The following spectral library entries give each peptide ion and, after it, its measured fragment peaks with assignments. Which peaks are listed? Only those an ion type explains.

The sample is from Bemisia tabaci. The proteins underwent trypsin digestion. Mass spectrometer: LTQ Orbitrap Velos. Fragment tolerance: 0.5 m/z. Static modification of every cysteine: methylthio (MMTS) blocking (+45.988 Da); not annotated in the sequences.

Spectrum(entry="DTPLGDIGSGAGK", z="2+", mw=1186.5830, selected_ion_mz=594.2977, mz=np.array([427.40,476.30,486.41,572.33,585.35,694.40,704.34,761.31,762.30,971.38,972.39]), int=np.array([0.028,0.039,1.000,0.021,0.151,0.023,0.026,0.095,0.023,0.060,0.027]), ion=["b4+","y6+","y11++","y7-NH3+","precursor-H2O++","b7-H2O+","y8+","y9+","y9+ M+1","y11+","y11+ M+1"])
Match confidence: 99%